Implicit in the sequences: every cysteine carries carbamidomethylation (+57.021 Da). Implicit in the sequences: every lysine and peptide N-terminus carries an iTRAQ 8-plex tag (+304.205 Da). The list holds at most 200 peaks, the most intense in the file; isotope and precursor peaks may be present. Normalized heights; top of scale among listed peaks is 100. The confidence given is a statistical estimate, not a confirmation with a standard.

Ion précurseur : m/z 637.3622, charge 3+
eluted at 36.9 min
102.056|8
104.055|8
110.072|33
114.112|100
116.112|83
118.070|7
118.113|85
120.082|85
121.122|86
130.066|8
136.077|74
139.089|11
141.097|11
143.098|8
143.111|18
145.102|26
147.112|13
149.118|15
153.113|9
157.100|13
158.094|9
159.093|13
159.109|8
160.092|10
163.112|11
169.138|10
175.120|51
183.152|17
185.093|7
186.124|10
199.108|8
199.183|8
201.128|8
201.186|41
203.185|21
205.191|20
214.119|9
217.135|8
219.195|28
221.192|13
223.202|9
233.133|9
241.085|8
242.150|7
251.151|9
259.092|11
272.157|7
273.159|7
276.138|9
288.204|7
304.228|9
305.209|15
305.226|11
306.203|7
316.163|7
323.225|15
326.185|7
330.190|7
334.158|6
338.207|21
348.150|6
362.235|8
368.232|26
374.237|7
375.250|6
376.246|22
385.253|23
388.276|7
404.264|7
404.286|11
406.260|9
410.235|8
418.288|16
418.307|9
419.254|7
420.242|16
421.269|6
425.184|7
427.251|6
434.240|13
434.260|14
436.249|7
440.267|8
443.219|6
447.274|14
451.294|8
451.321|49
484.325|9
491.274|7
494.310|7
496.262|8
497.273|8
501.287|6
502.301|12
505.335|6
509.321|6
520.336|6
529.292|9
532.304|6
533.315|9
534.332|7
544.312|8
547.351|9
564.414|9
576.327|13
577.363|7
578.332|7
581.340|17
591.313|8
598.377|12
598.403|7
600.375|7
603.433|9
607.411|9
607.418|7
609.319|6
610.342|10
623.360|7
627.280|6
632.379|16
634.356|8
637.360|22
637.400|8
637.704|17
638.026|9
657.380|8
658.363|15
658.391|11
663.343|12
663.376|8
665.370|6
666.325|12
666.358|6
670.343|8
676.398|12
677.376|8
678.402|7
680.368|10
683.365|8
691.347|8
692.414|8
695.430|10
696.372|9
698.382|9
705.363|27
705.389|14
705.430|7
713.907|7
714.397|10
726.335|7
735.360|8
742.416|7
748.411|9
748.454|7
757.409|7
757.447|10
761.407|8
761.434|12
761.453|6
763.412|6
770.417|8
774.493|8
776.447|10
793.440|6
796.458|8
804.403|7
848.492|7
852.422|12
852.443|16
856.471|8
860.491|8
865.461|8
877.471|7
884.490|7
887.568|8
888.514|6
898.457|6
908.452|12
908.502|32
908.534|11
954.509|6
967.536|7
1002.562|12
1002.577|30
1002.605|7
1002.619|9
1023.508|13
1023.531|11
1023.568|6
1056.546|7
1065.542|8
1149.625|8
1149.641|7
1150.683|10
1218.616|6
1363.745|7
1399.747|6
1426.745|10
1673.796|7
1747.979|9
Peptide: VRDVLDFYNVPIR
Estimated probability: 0.99
Mods: only the fixed ones
Calculated monoisotopic mass: 1909.0728 Da
Intensity explained: 31%
Cleavages seen: 11 of 12
From protein: Large ribosomal subunit protein mL50 (MRPL50, A0ABI7WNI5)
Location: 149-161
Species: Felis catus
Observed mass: 1909.065 Da
Fragment assignments: 114.11 [reporter ion] | 121.12 [reporter ion] | 118.11 [reporter ion] | 116.11 [reporter ion] | 136.08 [imm(Y)] | 175.12 [y1] | 908.50 [y7] | 1002.58 [b6] | 705.36 [b9-NH3++] | 368.23 [y3-NH3] | 385.25 [y3] | 338.21 [b3++] | 581.34 [y5-NH3] | 598.38 [y5] | 761.43 [y6] | 658.39 [b3-NH3] | 404.29 [b1] | 1023.53 [y8] | 757.45 [b4-NH3] | 1426.75 [b9] | 158.09 [y1-NH3] | 484.33 [y4] | 887.57 [b5] | 774.49 [b4] | 1149.64 [b7] | 288.20 [y2] | 425.18 [int FYN] | 443.22 [int DVLD] | 763.41 [b10++]

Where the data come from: The biological material was derived from Felis catus. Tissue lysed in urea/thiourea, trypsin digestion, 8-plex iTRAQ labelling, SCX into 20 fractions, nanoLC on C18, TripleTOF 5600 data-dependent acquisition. The sample: time: 7 days post-infection. Proteins were proteolysed with trypsin. Spectra were acquired on TripleTOF 5600.